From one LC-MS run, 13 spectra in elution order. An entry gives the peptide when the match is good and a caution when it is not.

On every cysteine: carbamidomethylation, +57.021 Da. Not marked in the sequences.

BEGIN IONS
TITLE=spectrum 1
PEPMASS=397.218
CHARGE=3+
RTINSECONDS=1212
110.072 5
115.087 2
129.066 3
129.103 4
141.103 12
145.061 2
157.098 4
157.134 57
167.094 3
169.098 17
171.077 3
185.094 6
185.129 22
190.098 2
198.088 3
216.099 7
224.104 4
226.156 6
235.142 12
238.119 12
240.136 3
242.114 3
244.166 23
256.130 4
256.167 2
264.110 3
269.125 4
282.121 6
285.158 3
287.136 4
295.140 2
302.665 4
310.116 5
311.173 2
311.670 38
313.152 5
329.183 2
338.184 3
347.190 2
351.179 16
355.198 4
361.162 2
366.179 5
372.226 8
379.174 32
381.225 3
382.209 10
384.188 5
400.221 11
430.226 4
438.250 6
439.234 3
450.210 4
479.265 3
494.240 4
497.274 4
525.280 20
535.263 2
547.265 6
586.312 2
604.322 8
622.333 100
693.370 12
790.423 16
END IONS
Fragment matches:
- 244.166: y2+ +PK
- 381.225: y3+ +H
- 438.250: y4+ +G
- 525.280: y5+ +S
- 622.333: y6+ +P
- 311.670: y6++
- 693.370: y7+ +A
- 347.190: y7++
- 790.423: y8+ +P
- 439.234: y9++ +S
- 185.129: b2+ +AL
- 256.167: b3+ +A
- 400.221: b5+ +GS
- 497.274: b6+ +P
- 129.103: y1-H2O+
- 226.156: y2-H2O+
- 604.322: y6-H2O+
- 302.665: y6-H2O++
- 338.184: y7-H2O++
- 430.226: y9-H2O++
- 382.209: b5-H2O+
- 479.265: b6-H2O+
- 157.134: a2+
- 372.226: a5+
- 129.066: internal AG
- 141.103: internal PA-CO
- 145.061: internal GS
- 157.098: internal SP-CO
- 169.098: internal PA
- 185.094: internal SP
- 198.088: internal AGS-H2O
- 216.099: internal AGS
- 224.104: internal GSP-H2O
- 238.119: internal SPA-H2O
- 242.114: internal GSP
- 256.130: internal SPA
- 264.110: internal SGH-H2O
- 282.121: internal SGH
- 313.152: internal AGSP
- 329.183: internal LAGS
- 379.174: internal PSGH
- 547.265: internal PAPSGH
- 110.072: imm(H)
Sequence: ALAGSPAPSGHPK
Est. probability: 0.99
Precursor neutral mass: 1188.632 Da

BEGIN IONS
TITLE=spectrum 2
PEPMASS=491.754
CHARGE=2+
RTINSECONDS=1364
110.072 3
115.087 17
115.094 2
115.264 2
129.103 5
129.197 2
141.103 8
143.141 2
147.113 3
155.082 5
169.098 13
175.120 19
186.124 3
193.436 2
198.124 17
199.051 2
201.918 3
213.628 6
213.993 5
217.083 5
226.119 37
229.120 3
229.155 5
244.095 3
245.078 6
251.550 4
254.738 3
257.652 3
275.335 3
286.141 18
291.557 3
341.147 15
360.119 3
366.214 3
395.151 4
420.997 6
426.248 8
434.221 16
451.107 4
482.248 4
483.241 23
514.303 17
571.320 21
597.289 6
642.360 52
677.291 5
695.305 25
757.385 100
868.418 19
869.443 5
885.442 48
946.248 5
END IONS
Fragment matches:
- 175.120: y1+ +R
- 514.303: y4+ +PLE
- 257.652: y4++
- 571.320: y5+ +G
- 642.360: y6+ +A
- 757.385: y7+ +D
- 885.442: y8+ +Q
- 226.119: b2+ +PQ
- 341.147: b3+ +D
- 868.418: y8-NH3+
- 434.221: y8-H2O++
- 198.124: a2+
- 483.241: prec-NH3++
- 155.082: internal GP
- 244.095: internal QD
Sequence: PQDAGPLER
Est. probability: 0.99
Precursor neutral mass: 981.493 Da

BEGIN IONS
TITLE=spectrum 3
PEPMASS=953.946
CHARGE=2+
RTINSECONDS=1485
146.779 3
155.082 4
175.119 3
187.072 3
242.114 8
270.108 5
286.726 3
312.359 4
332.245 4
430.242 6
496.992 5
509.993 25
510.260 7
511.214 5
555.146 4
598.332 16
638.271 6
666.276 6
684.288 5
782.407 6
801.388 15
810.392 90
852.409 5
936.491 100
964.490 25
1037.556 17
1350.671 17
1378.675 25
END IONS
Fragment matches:
- 175.119: y1+ +R
- 430.242: y4+ +GPT
- 598.332: y6+ +PA
- 782.407: y8+ +PS
- 936.491: y10+ +PG
- 1037.556: y11+ +T
- 1350.671: y14+ +PSE
- 270.108: b2+ +(carb)-EP
- 510.260: y11-H2O++
- 810.392: y17-H2O++
- 242.114: a2+
- 155.082: internal PG
Sequence: (carb)-EPAESPSETPGPSPAGPTR
Est. probability: 0.90
Precursor neutral mass: 1905.877 Da

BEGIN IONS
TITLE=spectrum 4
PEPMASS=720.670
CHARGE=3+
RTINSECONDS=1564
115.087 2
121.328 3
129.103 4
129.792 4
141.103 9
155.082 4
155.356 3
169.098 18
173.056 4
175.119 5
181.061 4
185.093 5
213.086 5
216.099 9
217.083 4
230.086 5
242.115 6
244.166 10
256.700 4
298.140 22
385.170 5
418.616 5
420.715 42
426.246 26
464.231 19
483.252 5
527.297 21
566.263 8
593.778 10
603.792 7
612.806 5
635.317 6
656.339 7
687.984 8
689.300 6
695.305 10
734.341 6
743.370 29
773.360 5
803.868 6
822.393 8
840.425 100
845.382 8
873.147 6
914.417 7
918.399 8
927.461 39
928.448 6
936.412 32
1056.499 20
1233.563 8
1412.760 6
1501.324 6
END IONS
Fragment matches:
- 175.119: y1+ +R
- 426.246: y4+ +PGP
- 527.297: y5+ +T
- 656.339: y6+ +E
- 743.370: y7+ +S
- 840.425: y8+ +P
- 420.715: y8++
- 927.461: y9+ +S
- 464.231: y9++
- 1056.499: y10+ +E
- 612.806: y12++ +PA
- 155.082: b2+ +GP
- 242.115: b3+ +S
- 635.317: b8+
- 936.412: b11+ +GDE
- 603.792: y12-H2O++
- 918.399: b11-H2O+
- 141.103: internal PA-CO
- 169.098: internal PA
- 173.056: internal GD
- 185.093: internal PS
- 217.083: internal ES
- 298.140: internal EPA
- 385.170: internal PAES
Sequence: GPSPAGPAGDEPAESPSETPGPR
Est. probability: 0.99
Precursor neutral mass: 2158.988 Da

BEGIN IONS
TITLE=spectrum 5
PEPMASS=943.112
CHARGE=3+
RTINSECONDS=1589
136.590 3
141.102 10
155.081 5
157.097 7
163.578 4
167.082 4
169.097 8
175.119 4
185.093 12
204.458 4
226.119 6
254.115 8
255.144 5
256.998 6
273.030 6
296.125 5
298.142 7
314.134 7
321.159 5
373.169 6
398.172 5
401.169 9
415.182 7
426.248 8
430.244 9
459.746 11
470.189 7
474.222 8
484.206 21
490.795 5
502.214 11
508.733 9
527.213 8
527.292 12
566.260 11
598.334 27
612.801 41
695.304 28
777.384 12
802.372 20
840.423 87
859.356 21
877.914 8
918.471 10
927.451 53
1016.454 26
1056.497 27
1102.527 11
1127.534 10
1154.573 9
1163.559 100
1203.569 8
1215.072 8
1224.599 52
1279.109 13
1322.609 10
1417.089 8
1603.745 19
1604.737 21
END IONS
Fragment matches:
- 175.119: y1+ +R
- 136.590: y2++ +P
- 426.248: y4+ +PG
- 527.292: y5+ +T
- 840.423: y8+ +PSE
- 927.451: y9+ +S
- 1056.497: y10+ +E
- 1127.534: y11+ +A
- 1224.599: y12+ +P
- 612.801: y12++
- 1163.559: y24++
- 185.093: b2+ +SP
- 401.169: b4+ +SE
- 502.214: b5+ +T
- 1603.745: b17+
- 802.372: b17++
- 255.144: y2-NH3+
- 1154.573: y24-H2O++
- 167.082: b2-H2O+
- 254.115: b3-H2O+
- 484.206: b5-H2O+
- 877.914: b19-NH3++
- 157.097: a2+
- 474.222: a5+
- 141.102: internal PA-CO
- 155.081: internal PG
- 169.097: internal PA
- 226.119: internal PAG
- 296.125: internal PSE-H2O
- 298.142: internal EPA
- 314.134: internal PSE
- 415.182: internal PSET
- 470.189: internal PAGDE
- 1604.737: b17+ 13C
Sequence: SPSETPGPRPAGPAGDEPAESPSETPGPR
Est. probability: 0.90
Precursor neutral mass: 2826.314 Da

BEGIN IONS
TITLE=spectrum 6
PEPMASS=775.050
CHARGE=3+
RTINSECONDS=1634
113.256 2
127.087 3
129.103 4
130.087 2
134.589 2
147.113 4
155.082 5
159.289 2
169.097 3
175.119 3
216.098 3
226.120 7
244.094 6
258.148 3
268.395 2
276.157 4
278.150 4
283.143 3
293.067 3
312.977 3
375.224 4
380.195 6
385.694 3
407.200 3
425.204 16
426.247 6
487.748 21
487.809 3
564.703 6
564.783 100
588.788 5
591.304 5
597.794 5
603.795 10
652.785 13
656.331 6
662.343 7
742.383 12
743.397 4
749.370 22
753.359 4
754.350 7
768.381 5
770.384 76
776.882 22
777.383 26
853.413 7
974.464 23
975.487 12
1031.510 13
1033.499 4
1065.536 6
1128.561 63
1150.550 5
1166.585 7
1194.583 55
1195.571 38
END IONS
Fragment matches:
- 147.113: y1+ +K
- 276.157: y2+ +E
- 375.224: y3+ +V
- 591.304: y5+ +SE
- 662.343: y6+ +A
- 749.370: y7+ +S
- 974.464: y9+ +PQ
- 487.748: y9++
- 1031.510: y10+ +G
- 1128.561: y11+ +P
- 564.783: y11++
- 776.882: y15++
- 129.103: y1-H2O+
- 130.087: y1-NH3+
- 258.148: y2-H2O+
- 768.381: y15-NH3++
- 127.087: internal PG-CO
- 155.082: internal PG
- 216.098: internal QS
- 226.120: internal QP
- 283.143: internal GPQ
- 380.195: internal PGPQ
- 425.204: internal PPTE
- 777.383: y15++ 13C
Sequence: LSRREQPPTEPGPQSASEVEK picked at isotope +1
Est. probability: 0.50
Lower-ranked matches: LSRREQ(deam)PPTEPGPQSASEVEK - 0.40
Either deamidation, or the instrument picked a heavier isotope.
Precursor neutral mass: 2322.128 Da (M+1 peak)

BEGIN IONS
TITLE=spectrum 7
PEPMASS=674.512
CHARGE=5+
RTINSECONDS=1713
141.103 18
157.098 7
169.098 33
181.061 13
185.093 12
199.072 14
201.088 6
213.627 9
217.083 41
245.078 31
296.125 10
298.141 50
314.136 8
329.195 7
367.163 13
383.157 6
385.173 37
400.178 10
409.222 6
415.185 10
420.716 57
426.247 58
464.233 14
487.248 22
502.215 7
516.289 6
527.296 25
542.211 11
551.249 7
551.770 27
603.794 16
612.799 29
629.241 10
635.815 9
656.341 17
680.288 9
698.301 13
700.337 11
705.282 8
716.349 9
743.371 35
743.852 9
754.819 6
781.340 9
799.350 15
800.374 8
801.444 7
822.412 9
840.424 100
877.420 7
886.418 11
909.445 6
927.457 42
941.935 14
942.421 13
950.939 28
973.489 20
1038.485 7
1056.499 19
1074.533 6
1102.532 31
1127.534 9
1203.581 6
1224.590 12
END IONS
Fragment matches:
- 329.195: y3+ +GPR
- 426.247: y4+ +P
- 213.627: y4++
- 527.296: y5+ +T
- 656.341: y6+ +E
- 743.371: y7+ +S
- 840.424: y8+ +P
- 420.716: y8++
- 927.457: y9+ +S
- 464.233: y9++
- 1056.499: y10+ +E
- 1127.534: y11+ +A
- 1224.590: y12+ +P
- 612.799: y12++
- 245.078: b2+ +DE
- 542.211: b5+ +PAE
- 629.241: b6+ +S
- 950.939: b20++
- 409.222: y4-NH3+
- 822.412: y8-H2O+
- 909.445: y9-H2O+
- 1038.485: y10-H2O+
- 603.794: y12-H2O++
- 941.935: b20-H2O++
- 942.421: b20-NH3++
- 217.083: a2+
- 314.136: a3+
- 141.103: internal PA-CO
- 157.098: internal SP-CO
- 169.098: internal PA
- 185.093: internal SP
- 201.088: internal AE
- 298.141: internal EPA
- 385.173: internal PAES
- 415.185: internal PSET
Sequence: DEPAESPSETPGPRPAGPAGDEPAESPSETPGPR
Est. probability: 0.90
Precursor neutral mass: 3367.524 Da

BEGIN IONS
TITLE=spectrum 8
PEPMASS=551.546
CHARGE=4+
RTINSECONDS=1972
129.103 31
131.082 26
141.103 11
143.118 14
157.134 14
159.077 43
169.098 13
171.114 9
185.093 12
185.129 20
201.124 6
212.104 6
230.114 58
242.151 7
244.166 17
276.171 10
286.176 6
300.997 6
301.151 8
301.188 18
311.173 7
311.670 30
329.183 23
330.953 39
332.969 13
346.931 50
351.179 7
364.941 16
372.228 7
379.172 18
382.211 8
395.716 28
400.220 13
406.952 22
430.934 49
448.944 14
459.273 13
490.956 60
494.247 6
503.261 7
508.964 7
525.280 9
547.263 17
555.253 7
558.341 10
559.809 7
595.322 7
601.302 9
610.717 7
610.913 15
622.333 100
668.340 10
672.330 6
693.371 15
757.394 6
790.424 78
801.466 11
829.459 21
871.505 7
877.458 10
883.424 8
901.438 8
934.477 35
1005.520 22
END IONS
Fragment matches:
- 244.166: y2+ +PK
- 525.280: y5+ +SGH
- 622.333: y6+ +P
- 311.670: y6++
- 693.371: y7+ +A
- 790.424: y8+ +P
- 395.716: y8++
- 877.458: y9+ +S
- 934.477: y10+ +G
- 1005.520: y11+ +A
- 503.261: y11++
- 559.809: y12++ +L
- 595.322: y13++ +A
- 159.077: b2+ +SA
- 230.114: b3+ +A
- 329.183: b4+ +V
- 400.220: b5+ +A
- 601.302: b8+ +SGG
- 672.330: b9+ +A
- 901.438: b11+ +QT
- 129.103: y1-H2O+
- 212.104: b3-H2O+
- 311.173: b4-H2O+
- 382.211: b5-H2O+
- 883.424: b11-H2O+
- 131.082: a2+
- 301.188: a4+
- 372.228: a5+
- 141.103: internal PA-CO
- 143.118: internal AV-CO
- 157.134: internal LA-CO
- 169.098: internal PA
- 171.114: internal AV
- 185.093: internal SP
- 185.129: internal LA
- 242.151: internal AAV
- 286.176: internal TLA
- 301.151: internal AQT
- 379.172: internal PSGH
- 547.263: internal PAPSGH
Sequence: SAAVASGGAQTLALAGSPAPSGHPK
Est. probability: 0.99
Precursor neutral mass: 2202.155 Da

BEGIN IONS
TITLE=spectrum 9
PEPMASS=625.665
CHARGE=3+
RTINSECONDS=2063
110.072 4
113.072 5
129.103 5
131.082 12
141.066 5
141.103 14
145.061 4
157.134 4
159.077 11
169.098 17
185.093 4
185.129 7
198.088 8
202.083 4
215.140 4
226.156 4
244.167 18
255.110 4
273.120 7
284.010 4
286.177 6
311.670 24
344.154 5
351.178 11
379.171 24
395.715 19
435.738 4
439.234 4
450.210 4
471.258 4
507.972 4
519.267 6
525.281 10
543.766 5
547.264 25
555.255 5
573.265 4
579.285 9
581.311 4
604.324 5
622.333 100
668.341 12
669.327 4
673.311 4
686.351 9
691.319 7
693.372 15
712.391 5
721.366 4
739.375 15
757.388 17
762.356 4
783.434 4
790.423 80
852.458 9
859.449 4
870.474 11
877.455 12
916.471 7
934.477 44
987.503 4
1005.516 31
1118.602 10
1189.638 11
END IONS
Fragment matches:
- 244.167: y2+ +PK
- 525.281: y5+ +SGH
- 622.333: y6+ +P
- 311.670: y6++
- 693.372: y7+ +A
- 790.423: y8+ +P
- 395.715: y8++
- 877.455: y9+ +S
- 439.234: y9++
- 934.477: y10+ +G
- 1005.516: y11+ +A
- 1118.602: y12+ +L
- 1189.638: y13+ +A
- 159.077: b2+ +AS
- 273.120: b4+ +GG
- 344.154: b5+ +A
- 573.265: b7+ +QT
- 686.351: b8+ +L
- 757.388: b9+ +A
- 870.474: b10+ +L
- 129.103: y1-H2O+
- 226.156: y2-H2O+
- 604.324: y6-H2O+
- 859.449: y9-H2O+
- 916.471: y10-H2O+
- 987.503: y11-H2O+
- 141.066: b2-H2O+
- 198.088: b3-H2O+
- 255.110: b4-H2O+
- 555.255: b7-H2O+
- 668.341: b8-H2O+
- 669.327: b8-NH3+
- 739.375: b9-H2O+
- 852.458: b10-H2O+
- 131.082: a2+
- 141.103: internal PA-CO
- 145.061: internal SG
- 157.134: internal LA-CO
- 169.098: internal PA
- 185.093: internal SP
- 185.129: internal LA
- 202.083: internal SGG
- 215.140: internal TL
- 286.177: internal TLA
- 379.171: internal PSGH
- 547.264: internal PAPSGH
- 110.072: imm(H)
Sequence: ASGGAQTLALAGSPAPSGHPK
Est. probability: 0.99
Precursor neutral mass: 1873.973 Da

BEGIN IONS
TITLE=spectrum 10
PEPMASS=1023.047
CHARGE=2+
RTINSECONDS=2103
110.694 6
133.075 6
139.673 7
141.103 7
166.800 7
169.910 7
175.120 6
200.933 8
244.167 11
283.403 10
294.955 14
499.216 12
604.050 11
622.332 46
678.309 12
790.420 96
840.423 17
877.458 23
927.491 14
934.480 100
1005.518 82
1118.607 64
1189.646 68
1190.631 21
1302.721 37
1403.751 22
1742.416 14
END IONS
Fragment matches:
- 244.167: y2+ +PK
- 622.332: y6+
- 790.420: y8+ +PA
- 877.458: y9+ +S
- 934.480: y10+ +G
- 1005.518: y11+ +A
- 1118.607: y12+ +L
- 1189.646: y13+ +A
- 1302.721: y14+ +L
- 1403.751: y15+ +T
- 927.491: b11+
Sequence: AVASGGAQTLALAGSPAPSGHPK
Est. probability: 0.90
Precursor neutral mass: 2044.079 Da

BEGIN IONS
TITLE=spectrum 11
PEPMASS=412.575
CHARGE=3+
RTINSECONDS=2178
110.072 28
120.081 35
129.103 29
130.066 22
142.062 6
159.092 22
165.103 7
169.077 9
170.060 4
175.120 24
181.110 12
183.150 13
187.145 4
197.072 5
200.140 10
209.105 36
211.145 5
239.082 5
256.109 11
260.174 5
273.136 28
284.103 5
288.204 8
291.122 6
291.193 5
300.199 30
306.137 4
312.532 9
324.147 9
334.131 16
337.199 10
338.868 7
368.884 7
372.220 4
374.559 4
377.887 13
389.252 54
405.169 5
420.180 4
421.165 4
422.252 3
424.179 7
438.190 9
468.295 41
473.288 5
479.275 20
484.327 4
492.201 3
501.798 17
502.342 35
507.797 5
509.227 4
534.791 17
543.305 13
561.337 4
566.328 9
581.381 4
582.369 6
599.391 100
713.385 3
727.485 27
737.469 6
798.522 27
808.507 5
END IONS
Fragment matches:
- 175.120: y1+ +R
- 288.204: y2+ +L
- 389.252: y3+ +T
- 502.342: y4+ +L
- 599.391: y5+ +P
- 300.199: y5++
- 727.485: y6+ +K
- 798.522: y7+ +A
- 468.295: y8++ +H
- 312.532: y8+++
- 561.337: y9++ +W
- 374.559: y9+++
- 438.190: b3+ +NWH
- 509.227: b4+ +A
- 484.327: y4-H2O+
- 581.381: y5-H2O+
- 582.369: y5-NH3+
- 291.193: y5-H2O++
- 284.103: b2-NH3+
- 420.180: b3-H2O+
- 421.165: b3-NH3+
- 492.201: b4-NH3+
- 273.136: a2+
- 181.110: internal HA-CO
- 183.150: internal PL-CO
- 200.140: internal AK
- 209.105: internal HA
- 211.145: internal PL
- 324.147: internal WH
- 337.199: internal HAK
- 110.072: imm(H)
- 159.092: imm(W)
Sequence: NWHAKPLTLR
Est. probability: 0.99
Precursor neutral mass: 1234.703 Da

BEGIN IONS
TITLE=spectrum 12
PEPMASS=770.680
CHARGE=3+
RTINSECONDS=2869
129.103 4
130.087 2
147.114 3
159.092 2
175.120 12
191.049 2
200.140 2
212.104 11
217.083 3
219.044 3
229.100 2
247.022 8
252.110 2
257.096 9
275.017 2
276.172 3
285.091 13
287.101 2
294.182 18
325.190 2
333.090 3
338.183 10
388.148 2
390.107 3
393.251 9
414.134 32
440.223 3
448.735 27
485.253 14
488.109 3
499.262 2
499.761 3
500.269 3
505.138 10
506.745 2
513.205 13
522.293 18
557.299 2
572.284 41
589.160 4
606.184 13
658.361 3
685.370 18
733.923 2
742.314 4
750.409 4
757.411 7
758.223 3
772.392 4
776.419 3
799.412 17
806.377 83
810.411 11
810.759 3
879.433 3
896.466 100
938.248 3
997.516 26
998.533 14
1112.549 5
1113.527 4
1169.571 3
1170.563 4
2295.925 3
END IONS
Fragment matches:
- 175.120: y1+ +R
- 338.183: y2+ +Y
- 485.253: y3+ +F
- 572.284: y4+ +S
- 685.370: y5+ +L
- 799.412: y6+ +N
- 896.466: y7+ +P
- 448.735: y7++
- 997.516: y8+ +T
- 499.262: y8++
- 1112.549: y9+ +D
- 1169.571: y10+ +G
- 879.433: y7-NH3+
- 440.223: y7-NH3++
- 212.104: internal PN
- 217.083: internal DT
- 287.101: internal NGD
- 325.190: internal PNL
- 388.148: internal NGDT
- 390.107: internal DCN
Sequence: (ac)-PDLVERDCNGDTPNLSFYR
Est. probability: 0.90
Precursor neutral mass: 2309.018 Da

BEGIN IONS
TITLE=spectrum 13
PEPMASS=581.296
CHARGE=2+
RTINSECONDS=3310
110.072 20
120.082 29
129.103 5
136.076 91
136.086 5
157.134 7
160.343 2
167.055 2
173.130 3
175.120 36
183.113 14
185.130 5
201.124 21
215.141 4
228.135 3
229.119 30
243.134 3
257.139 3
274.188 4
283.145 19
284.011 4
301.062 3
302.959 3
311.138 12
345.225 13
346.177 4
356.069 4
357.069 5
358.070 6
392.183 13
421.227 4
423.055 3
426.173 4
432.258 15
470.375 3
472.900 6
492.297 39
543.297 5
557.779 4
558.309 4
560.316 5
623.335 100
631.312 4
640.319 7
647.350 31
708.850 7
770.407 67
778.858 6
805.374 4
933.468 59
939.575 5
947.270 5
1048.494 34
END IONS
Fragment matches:
- 175.120: y1+ +R
- 274.188: y2+ +V
- 345.225: y3+ +A
- 492.297: y4+ +F
- 623.335: y5+ +M
- 770.407: y6+ +F
- 933.468: y7+ +Y
- 1048.494: y8+ +D
- 229.119: b2+ +LD
- 392.183: b3+ +Y
- 201.124: a2+
- 283.145: internal YF-CO
- 311.138: internal YF
- 120.082: imm(F)
- 136.076: imm(Y)
Sequence: LDYFMFAVR
Est. probability: 0.99
Precursor neutral mass: 1160.577 Da

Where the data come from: Sample from Homo sapiens. The fragments were produced by HCD.